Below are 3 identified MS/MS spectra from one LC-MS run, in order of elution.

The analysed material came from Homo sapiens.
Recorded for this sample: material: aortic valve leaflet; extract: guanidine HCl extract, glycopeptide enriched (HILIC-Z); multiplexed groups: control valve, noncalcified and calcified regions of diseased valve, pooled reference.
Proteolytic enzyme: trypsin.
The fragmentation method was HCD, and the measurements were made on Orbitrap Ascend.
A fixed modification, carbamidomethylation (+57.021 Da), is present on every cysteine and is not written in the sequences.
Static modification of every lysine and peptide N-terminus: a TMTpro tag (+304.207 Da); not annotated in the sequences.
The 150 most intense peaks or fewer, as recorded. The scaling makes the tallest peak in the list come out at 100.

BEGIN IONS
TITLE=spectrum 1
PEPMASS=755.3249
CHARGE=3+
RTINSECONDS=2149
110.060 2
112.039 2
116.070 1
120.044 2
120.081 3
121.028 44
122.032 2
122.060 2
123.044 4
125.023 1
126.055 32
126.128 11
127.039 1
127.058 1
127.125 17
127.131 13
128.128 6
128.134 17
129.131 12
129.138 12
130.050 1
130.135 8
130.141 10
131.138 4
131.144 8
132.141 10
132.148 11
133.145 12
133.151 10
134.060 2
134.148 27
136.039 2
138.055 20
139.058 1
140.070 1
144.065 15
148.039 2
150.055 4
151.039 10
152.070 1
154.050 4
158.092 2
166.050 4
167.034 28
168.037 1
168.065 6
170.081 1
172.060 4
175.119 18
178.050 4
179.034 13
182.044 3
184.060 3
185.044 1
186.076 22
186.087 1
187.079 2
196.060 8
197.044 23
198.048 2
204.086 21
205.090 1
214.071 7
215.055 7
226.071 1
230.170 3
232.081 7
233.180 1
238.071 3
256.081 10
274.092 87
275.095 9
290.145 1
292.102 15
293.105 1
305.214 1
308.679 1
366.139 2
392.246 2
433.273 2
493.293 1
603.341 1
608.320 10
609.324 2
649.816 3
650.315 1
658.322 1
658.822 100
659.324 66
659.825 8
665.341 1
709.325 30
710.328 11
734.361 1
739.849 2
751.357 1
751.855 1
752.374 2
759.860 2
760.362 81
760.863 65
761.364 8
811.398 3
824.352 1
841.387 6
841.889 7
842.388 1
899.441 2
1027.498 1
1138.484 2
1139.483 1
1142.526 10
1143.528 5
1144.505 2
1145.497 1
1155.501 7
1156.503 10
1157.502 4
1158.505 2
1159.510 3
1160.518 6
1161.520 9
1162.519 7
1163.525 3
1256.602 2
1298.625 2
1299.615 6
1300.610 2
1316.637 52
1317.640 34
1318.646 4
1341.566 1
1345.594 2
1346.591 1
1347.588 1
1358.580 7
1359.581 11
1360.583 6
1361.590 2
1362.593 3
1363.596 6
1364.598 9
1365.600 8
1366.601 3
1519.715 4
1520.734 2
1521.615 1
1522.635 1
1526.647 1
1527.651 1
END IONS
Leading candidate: STDGSFQDR and O-linked sugar of composition HexNAc1Hex1NeuAc2 (+947.323 Da), position not fixed by the fragments
Probability correct: 0.90
Identified fragments: imm. F 120.081, reporter ion 126.128, reporter ion 127.125, reporter ion 127.131, reporter ion 128.128, reporter ion 128.134, reporter ion 129.131, reporter ion 129.138, reporter ion 130.135, reporter ion 130.141, reporter ion 131.138, reporter ion 131.144, reporter ion 132.141, reporter ion 132.148, reporter ion 133.145, reporter ion 133.151, reporter ion 134.148, ox HexNAc fragment 138.055, ox HexNAc fragment isotope 139.058, ox HexNAc fragment 144.065, y1-NH3 158.092, ox HexNAc-2H2O 168.065, y1 175.119, ox HexNAc-H2O 186.076, ox HexNAc-H2O isotope 187.079, ox HexNAc 204.086, ox HexNAc isotope 205.090, ox NeuAc-H2O 274.092, ox NeuAc-H2O isotope 275.095, y2 290.145, ox NeuAc 292.102, ox NeuAc isotope 293.105, whole tag 305.214, ox HexHexNAc 366.139, b1 392.246, b2 493.293, b3 608.320, b3 isotope 609.324, Y0 2+ 658.822, Y0 2+ isotope 659.324, Y0 2+ 2nd isotope 659.825, y6 709.325, y6 isotope 710.328, b5-H2O 734.361, b5 752.374, Y1 2+ 760.362, Y1 2+ isotope 760.863, Y1 2+ 2nd isotope 761.364, y7 824.352, b6 899.441, b7 1027.498, b8 1142.526, b8 isotope 1143.528, Y0 1316.637, Y0 isotope 1317.640, Y0 2nd isotope 1318.646, Y1 1519.715

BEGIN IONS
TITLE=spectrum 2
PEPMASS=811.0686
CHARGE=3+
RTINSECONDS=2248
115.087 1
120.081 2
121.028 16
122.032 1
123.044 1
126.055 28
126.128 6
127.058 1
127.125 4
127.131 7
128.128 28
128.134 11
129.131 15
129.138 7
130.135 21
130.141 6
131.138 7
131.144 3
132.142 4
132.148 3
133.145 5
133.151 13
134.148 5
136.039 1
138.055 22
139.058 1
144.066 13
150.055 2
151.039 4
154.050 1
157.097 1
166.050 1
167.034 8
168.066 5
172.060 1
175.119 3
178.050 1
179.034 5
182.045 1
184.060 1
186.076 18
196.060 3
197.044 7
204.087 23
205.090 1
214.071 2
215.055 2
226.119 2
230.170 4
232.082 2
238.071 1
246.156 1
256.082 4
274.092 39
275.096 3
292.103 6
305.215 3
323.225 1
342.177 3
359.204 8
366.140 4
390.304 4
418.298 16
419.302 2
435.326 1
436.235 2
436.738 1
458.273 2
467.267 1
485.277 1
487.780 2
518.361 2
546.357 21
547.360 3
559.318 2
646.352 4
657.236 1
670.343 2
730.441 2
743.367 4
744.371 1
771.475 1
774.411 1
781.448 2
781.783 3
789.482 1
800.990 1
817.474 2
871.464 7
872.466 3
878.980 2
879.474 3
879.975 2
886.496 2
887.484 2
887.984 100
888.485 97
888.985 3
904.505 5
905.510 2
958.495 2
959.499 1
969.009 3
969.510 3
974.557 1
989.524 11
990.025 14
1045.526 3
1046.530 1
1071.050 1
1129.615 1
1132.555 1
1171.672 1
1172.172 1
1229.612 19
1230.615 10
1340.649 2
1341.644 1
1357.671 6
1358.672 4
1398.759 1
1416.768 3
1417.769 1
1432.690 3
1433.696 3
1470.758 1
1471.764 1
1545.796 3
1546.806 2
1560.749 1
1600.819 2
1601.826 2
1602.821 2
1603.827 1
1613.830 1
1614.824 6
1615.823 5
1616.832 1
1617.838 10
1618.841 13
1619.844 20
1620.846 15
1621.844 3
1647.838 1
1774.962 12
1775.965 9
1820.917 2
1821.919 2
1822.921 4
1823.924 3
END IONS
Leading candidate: LQPSSSPQSTVPSR with O-linked sugar of composition HexNAc1Hex1NeuAc1 (+656.228 Da) (unlocalised)
Probability correct: 0.90
Identified fragments: reporter ion 126.128, reporter ion 127.125, reporter ion 127.131, reporter ion 128.128, reporter ion 128.134, reporter ion 129.131, reporter ion 129.138, reporter ion 130.135, reporter ion 130.141, reporter ion 131.138, reporter ion 131.144, reporter ion 132.142, reporter ion 132.148, reporter ion 133.145, reporter ion 133.151, reporter ion 134.148, ox HexNAc fragment 138.055, ox HexNAc fragment isotope 139.058, ox HexNAc fragment 144.066, ox HexNAc-2H2O 168.066, y1 175.119, ox HexNAc-H2O 186.076, ox HexNAc 204.087, ox HexNAc isotope 205.090, int QP 226.119, ox NeuAc-H2O 274.092, ox NeuAc-H2O isotope 275.096, ox NeuAc 292.103, whole tag 305.215, y3-NH3 342.177, y3 359.204, ox HexHexNAc 366.140, a1 390.304, b1 418.298, b1 isotope 419.302, y8 2+ 436.235, y8 2+ isotope 436.738, y4 458.273, a2 518.361, b2 546.357, b2 isotope 547.360, y5 559.318, y6 646.352, b4 730.441, y7 774.411, a5 789.482, b5 817.474, y8 871.464, y8 isotope 872.466, b6-H2O 886.496, b6-NH3 887.484, Y0 2+ 887.984, Y0 2+ isotope 888.485, Y0 2+ 2nd isotope 888.985, b6 904.505, b6 isotope 905.510, y9 958.495, y9 isotope 959.499, Y1 2+ 989.524, Y1 2+ isotope 990.025, y10 1045.526, y10 isotope 1046.530, y11 1132.555, y12 1229.612, y12 isotope 1230.615, y13-NH3 1340.649, y13-NH3 isotope 1341.644, y13 1357.671, y13 isotope 1358.672, b11 1416.768, b11 isotope 1417.769, Y0 1774.962, Y0 isotope 1775.965

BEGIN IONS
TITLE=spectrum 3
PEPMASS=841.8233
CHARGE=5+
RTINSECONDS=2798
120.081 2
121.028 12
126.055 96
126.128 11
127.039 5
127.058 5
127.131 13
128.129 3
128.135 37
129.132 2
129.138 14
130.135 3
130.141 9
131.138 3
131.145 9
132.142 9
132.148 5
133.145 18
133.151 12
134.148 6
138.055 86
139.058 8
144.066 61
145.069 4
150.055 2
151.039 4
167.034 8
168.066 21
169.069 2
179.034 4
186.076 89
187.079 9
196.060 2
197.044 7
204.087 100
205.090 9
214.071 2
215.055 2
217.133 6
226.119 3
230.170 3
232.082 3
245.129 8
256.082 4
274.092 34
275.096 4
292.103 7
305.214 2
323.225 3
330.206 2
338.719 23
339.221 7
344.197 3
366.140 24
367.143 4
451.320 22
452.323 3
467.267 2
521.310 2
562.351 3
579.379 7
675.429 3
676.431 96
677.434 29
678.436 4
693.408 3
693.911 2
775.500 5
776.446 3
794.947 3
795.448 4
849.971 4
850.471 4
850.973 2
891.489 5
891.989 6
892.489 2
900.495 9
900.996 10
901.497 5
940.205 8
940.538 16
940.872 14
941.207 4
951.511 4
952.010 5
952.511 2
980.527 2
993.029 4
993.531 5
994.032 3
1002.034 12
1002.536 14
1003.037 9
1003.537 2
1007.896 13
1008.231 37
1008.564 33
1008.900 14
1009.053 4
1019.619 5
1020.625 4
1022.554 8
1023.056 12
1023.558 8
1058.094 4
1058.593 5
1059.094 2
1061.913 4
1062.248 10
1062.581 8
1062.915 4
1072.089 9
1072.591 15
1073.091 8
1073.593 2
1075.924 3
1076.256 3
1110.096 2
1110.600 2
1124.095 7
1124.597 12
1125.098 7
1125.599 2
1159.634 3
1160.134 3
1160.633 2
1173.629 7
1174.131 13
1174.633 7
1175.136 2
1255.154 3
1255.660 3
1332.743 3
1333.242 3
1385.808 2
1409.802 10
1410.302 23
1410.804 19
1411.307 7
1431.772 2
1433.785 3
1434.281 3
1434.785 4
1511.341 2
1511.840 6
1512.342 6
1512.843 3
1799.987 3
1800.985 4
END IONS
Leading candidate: TLEQPRATLAPSETPFVPQK with O-linked sugar of composition HexNAc3Hex3NeuAc1 (+1386.492 Da); the site is not settled
Probability correct: 0.90
Identified fragments: imm. F 120.081, reporter ion 126.128, reporter ion 127.131, reporter ion 128.129, reporter ion 128.135, reporter ion 129.132, reporter ion 129.138, reporter ion 130.135, reporter ion 130.141, reporter ion 131.138, reporter ion 131.145, reporter ion 132.142, reporter ion 132.148, reporter ion 133.145, reporter ion 133.151, reporter ion 134.148, ox HexNAc fragment 138.055, ox HexNAc fragment isotope 139.058, ox HexNAc fragment 144.066, ox HexNAc fragment isotope 145.069, ox HexNAc-2H2O 168.066, ox HexNAc-2H2O isotope 169.069, ox HexNAc-H2O 186.076, ox HexNAc-H2O isotope 187.079, ox HexNAc 204.087, ox HexNAc isotope 205.090, int PF-CO 217.133, int QP 226.119, int PF 245.129, ox NeuAc-H2O 274.092, ox NeuAc-H2O isotope 275.096, ox NeuAc 292.103, whole tag 305.214, y3-NH3 2+ 330.206, y3 2+ 338.719, y3 2+ isotope 339.221, int PFV 344.197, ox HexHexNAc 366.140, ox HexHexNAc isotope 367.143, y1 451.320, y1 isotope 452.323, y2-NH3 562.351, y2 579.379, y3 676.431, y3 isotope 677.434, y3 2nd isotope 678.436, b10 2+ 693.408, b10 2+ isotope 693.911, y4 775.500, b4 776.446, b13 2+ 849.971, b13 2+ isotope 850.471, b13 2+ 2nd isotope 850.973, b14-H2O 2+ 891.489, b14-H2O 2+ isotope 891.989, b14-H2O 2+ 2nd isotope 892.489, b14 2+ 900.495, b14 2+ isotope 900.996, b14 2+ 2nd isotope 901.497, Y0 3+ 940.205, Y0 3+ isotope 940.538, Y0 3+ 2nd isotope 940.872, Y0 3+ 3rd isotope 941.207, Y1 3+ 1007.896, Y1 3+ isotope 1008.231, Y1 3+ 2nd isotope 1008.564, Y1 3+ 3rd isotope 1008.900, y6 1019.619, y6 isotope 1020.625, b16 2+ 1022.554, b16 2+ isotope 1023.056, b16 2+ 2nd isotope 1023.558, b17 2+ 1072.089, b17 2+ isotope 1072.591, b17 2+ 2nd isotope 1073.091, b17 2+ 3rd isotope 1073.593, b10 1385.808, Y0 2+ 1409.802, Y0 2+ isotope 1410.302, Y0 2+ 2nd isotope 1410.804, Y0 2+ 3rd isotope 1411.307, y10 1433.785, y10 isotope 1434.785, Y1 2+ 1511.341, Y1 2+ isotope 1511.840, Y1 2+ 2nd isotope 1512.342, Y1 2+ 3rd isotope 1512.843, b14 1799.987, b14 isotope 1800.985